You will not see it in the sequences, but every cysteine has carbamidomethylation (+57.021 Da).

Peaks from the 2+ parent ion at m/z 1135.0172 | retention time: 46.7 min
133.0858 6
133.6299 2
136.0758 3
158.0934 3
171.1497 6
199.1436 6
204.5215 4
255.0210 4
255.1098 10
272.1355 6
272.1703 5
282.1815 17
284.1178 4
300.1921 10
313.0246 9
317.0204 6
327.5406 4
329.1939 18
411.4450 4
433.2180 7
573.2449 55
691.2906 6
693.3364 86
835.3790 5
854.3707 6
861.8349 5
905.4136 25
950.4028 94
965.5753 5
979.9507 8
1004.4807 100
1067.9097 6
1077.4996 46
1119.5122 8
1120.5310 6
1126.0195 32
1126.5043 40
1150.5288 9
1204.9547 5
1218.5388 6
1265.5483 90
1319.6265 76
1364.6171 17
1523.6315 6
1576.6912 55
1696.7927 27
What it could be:
1. DRWDYVDSIDVPDSYNGPR	99%
Theoretical neutral mass: 2268.0083 Da
Share of listed intensity explained: 85%
Bond coverage: 11 of 18
Source protein: Serine/threonine-protein phosphatase with EF-hands 1 (PPEF1, O14829)
Protein positions: 93-111
Species: Homo sapiens
Precursor neutral mass: 2268.020 Da
Matched peaks:
136.0758  Y immonium
158.0934  y1-NH3
255.1098  b2-NH3
272.1355  b2
272.1703  y2
329.1939  y3
573.2449  b4
693.3364  y6
835.3790  b6
905.4136  y8
950.4028  b7
1004.4807  y9
1077.4996  y18++
1119.5122  y10
1126.0195  precursor-H2O++
1126.5043  precursor-NH3++
1150.5288  b9
1265.5483  b10
1319.6265  y12
1364.6171  b11
1576.6912  b13
1696.7927  y15

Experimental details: Sample source (organism): Homo sapiens. The proteins had been digested by trypsin. Fragmentation method: HCD.